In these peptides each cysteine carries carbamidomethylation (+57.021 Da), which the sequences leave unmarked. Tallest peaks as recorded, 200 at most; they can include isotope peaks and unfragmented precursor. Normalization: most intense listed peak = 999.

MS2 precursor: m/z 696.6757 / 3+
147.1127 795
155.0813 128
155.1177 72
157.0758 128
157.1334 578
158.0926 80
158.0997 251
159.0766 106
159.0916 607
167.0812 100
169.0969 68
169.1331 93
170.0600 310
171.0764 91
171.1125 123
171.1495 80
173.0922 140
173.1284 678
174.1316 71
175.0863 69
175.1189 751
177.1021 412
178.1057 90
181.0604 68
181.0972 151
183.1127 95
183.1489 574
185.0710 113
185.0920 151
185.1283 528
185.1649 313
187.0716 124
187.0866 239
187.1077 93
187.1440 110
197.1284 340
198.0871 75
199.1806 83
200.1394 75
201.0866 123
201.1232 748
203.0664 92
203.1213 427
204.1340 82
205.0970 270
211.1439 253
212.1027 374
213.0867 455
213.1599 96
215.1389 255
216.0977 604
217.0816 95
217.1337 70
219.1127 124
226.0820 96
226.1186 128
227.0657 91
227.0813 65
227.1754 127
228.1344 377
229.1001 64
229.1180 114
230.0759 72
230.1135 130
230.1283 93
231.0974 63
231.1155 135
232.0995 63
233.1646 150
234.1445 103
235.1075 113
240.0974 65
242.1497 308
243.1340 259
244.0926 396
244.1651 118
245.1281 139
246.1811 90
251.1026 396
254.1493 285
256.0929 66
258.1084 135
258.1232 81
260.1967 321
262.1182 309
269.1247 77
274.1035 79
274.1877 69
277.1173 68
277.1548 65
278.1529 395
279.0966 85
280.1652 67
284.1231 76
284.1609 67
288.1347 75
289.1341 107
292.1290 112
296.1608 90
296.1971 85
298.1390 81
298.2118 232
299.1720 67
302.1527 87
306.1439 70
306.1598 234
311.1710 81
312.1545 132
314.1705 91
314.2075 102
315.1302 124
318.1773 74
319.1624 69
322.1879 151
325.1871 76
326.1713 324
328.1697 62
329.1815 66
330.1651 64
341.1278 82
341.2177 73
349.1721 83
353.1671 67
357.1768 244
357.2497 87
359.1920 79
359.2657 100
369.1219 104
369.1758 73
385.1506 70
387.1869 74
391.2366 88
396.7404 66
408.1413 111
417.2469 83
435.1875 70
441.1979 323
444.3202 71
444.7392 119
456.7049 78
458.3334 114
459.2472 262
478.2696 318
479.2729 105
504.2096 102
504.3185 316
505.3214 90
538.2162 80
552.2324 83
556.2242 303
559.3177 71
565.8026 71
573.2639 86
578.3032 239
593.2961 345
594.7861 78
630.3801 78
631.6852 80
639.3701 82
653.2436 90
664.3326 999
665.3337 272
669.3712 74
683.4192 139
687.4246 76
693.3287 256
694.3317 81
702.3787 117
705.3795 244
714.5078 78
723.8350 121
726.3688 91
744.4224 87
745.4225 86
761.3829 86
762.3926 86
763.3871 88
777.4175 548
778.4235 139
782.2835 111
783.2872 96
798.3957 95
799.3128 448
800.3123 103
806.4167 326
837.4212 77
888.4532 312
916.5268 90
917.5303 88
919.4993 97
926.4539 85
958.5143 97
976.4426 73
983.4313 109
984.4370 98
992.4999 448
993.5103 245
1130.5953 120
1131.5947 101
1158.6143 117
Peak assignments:
y1 +K 147.1127
y2 +M 278.1529
y3 +L 391.2366
y4 +S 478.2696
y5 +D 593.2961
y6 +A 664.3326
y7 +I 777.4175
y9 +SQ 992.4999
b2 +IA 185.1283
b9 983.4313
y8-NH3 888.4532
y13-NH3++ 723.8350
a2 157.1334
internal ADS-H2O 256.0929
internal ADS 274.1035
internal APD 284.1231
internal LSQ-H2O 311.1710
internal ELS-H2O 312.1545
internal PDL 326.1713
internal LSQ 329.1815
internal ELS 330.1651
internal NEL 357.1768
internal IADS 387.1869
internal PDLD 441.1979
internal PDLDD 556.2242
y4 isotope 479.2729
y6 isotope 665.3337
y7 isotope 778.4235
b9 isotope 984.4370
y9 isotope 993.5103
Peptide matches:
1) IAPDLDDNELSQIADSLMK (0.99)
Modified residues: none; Calculated mass: 2087.0093 Da; Matched intensity: 24%; Bond coverage: 10 of 18; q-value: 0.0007; Protein match: Dihydroorotate dehydrogenase (quinone) (pyrD, B6ELD1); Protein positions: 218-236; Precursor neutral mass: 2087.005 Da

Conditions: The sample was sourced from Aliivibrio salmonicida LFI1238. Sample details: strain: LFI1238; medium: minimal medium with 1% beta-chitin as sole carbon source; time: mid-exponential phase. The proteins had been digested by trypsin. The measurements used Q Exactive as the mass spectrometer and HCD for fragmentation.